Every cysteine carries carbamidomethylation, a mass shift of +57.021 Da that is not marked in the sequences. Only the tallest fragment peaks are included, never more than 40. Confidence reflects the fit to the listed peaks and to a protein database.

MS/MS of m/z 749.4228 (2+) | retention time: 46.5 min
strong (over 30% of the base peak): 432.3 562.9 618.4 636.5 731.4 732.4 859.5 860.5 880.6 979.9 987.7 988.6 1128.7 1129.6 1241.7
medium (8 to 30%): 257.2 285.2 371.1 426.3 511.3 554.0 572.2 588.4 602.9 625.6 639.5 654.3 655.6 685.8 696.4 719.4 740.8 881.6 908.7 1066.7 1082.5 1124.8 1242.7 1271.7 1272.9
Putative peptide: IIFHQQIWSVAR [0.99]
Calculated monoisotopic mass: 1496.8252 Da | Mass error: +3.9 ppm | Intensity explained: 55% | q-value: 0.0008
Peak annotations:
432.3: y4
511.3: b4
554.0: y9-H2O 2+
562.9: y9 2+
618.4: y5
636.5: y10 2+
639.5: b5
731.4: y6
859.5: y7
860.5: y7 13C
880.6: b7
987.7: y8
988.6: y8 13C
1066.7: b8
1124.8: y9
1271.7: y10

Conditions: organism=Cutibacterium granulosum DSM 20700. Enzyme used for proteolysis: trypsin. Instrument: Orbitrap Fusion Lumos, CID. Fragment m/z values are accurate only to about 0.5.